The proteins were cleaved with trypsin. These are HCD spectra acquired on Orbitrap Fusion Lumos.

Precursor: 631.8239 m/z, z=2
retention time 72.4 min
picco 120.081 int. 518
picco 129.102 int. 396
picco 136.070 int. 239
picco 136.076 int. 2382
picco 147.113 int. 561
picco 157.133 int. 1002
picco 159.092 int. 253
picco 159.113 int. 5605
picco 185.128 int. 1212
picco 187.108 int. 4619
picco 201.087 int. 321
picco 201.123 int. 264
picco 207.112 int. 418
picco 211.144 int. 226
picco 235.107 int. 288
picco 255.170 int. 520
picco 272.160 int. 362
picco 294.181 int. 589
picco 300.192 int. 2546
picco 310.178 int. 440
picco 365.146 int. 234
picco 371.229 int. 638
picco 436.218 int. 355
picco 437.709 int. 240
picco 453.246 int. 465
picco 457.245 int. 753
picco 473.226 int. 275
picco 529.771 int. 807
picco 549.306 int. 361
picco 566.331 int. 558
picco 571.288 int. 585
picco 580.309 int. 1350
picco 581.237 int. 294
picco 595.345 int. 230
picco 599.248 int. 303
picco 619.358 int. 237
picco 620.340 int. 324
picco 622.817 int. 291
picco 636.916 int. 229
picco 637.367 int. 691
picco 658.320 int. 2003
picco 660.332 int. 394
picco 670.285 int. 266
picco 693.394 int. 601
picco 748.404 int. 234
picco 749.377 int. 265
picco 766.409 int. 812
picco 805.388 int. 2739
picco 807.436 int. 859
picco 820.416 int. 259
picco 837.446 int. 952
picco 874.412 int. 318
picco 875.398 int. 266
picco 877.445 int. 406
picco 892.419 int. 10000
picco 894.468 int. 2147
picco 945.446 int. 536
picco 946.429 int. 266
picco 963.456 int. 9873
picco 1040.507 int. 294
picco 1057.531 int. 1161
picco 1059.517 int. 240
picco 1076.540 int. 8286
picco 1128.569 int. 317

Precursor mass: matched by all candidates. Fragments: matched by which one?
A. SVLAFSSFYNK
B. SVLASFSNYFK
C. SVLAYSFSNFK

Choose B, SVLASFSNYFK. Match counts for b and y ions: 9 for A, 12 for B and 8 for C.

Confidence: confident, 99%
Explained peaks:
120.081 imm F
129.102 y(1)-H2O
136.076 imm Y
147.113 y(1)
157.133 int. LA-CO
159.113 a(2)
185.128 int. LA
187.108 b(2)
207.112 int. SF-CO
235.107 int. SF
272.160 int. LAS
294.181 y(2)
300.192 b(3)
365.146 int. SNY
371.229 b(4)
437.709 y(7)-H2O^2
457.245 y(3)
473.226 y(8)-H2O^2
529.771 y(9)-H2O^2
571.288 y(4)
622.817 prec-H2O^2
658.320 y(5)
805.388 y(6)
874.412 y(7)-H2O
875.398 y(7)-NH3
892.419 y(7)
945.446 y(8)-H2O
946.429 y(8)-NH3
963.456 y(8)
1059.517 y(9)-NH3
1076.540 y(9)
Likely interfering peptide: QNPLLAEAYSNLGNVYK (3+), giving y(2) 310.178, b(4) 453.246, b(5) 566.331, y(5) 580.309, b(6) 637.367, y(6) 693.394, b(7) 766.409, y(7) 807.436, b(8) 837.446, y(8) 894.468, y(9) 1057.531, y(10) 1128.569